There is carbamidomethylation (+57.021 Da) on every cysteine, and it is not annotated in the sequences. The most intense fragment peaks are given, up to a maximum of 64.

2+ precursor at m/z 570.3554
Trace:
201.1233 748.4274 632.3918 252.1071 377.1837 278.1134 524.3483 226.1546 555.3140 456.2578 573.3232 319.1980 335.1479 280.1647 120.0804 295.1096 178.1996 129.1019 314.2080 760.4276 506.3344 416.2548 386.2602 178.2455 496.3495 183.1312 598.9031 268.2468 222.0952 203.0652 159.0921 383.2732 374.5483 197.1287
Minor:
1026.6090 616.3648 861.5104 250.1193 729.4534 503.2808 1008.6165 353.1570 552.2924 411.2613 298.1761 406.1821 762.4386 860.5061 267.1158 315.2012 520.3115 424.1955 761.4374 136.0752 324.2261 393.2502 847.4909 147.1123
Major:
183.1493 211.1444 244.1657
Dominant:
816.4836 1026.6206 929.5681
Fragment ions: 129.1019 = y1-H2O, 147.1123 = y1, 183.1493 = a2, 201.1233 = LS internal, 211.1444 = b2, 226.1546 = y2-H2O, 244.1657 = y2, 298.1761 = y3-NH3, 314.2080 = LSL internal, 315.2012 = y3, 324.2261 = b3, 393.2502 = b4-H2O, 411.2613 = b4, 416.2548 = y4, 496.3495 = a5, 503.2808 = y5, 506.3344 = b5-H2O, 524.3483 = b5, 616.3648 = y6, 729.4534 = y7, 816.4836 = y8, 929.5681 = y9, 1008.6165 = y10-H2O, 1026.6206 = y10
Leading candidate: LPLSLISTAPK (99%)
PTMs: none
Calculated mass: 1138.6962 Da
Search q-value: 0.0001
Neutral mass: 1138.696 Da
Residues the ladder does not order: none

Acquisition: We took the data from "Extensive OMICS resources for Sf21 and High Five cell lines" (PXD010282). The study's record names Spodoptera frugiperda and Trichoplusia ni. The enzyme used for digestion was trypsin. Charge deconvolution was applied to those fragments whose charge was readable.